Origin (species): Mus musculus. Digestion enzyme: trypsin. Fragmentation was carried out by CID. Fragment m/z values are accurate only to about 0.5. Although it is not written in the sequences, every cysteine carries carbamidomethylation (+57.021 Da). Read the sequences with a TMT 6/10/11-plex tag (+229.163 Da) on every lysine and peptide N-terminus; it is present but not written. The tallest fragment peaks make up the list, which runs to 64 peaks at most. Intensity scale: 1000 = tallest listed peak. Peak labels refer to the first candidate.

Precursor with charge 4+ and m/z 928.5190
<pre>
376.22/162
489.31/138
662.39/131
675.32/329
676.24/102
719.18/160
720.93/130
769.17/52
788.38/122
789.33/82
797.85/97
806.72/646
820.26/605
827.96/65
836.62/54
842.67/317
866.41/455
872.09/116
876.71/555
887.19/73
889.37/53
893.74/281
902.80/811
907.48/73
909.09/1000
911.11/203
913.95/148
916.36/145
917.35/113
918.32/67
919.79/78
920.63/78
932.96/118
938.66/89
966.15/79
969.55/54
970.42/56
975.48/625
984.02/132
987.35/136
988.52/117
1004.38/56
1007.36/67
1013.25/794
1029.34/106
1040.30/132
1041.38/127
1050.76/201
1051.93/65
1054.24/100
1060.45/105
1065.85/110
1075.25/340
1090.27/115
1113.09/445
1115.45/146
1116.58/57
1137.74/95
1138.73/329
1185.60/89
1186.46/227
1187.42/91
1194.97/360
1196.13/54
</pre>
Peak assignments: 376.22 y1; 489.31 y2; 675.32 y3; 788.38 y4; 916.36 y5; 987.35 y6; 1115.45 y7; 1186.46 y8; 920.63 y13++; 1050.76 y15++; 769.17 b5; 1054.24 b8; 806.72 b11++; 1194.97 b17++; 842.67 b18+++; 970.42 y6-NH3; 1185.60 b17-H2O++; 662.39 y9++ or y14-H2O+++; 676.24 y3 M+1; 1116.58 y7 M+1; 1187.42 y8 M+1
ID: DVPVEALTTVKPYCNEIHAQAQLWLK [0.99]
PTMs: only the fixed ones
Elemental formula: C161[13C]12H275N38[15N]3O46S
Calculated mass: 3710.0474 Da
Explained intensity: 28%
Backbone bonds with an ion: 13 of 25
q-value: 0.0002
Source protein: E3 ubiquitin-protein ligase UBR4 (Ubr4, A2AN08)
Precursor neutral mass: 3710.047 Da
Order taken from the database: D1-E5, A6-T8, T9-K11, P12-Y13, C14-I17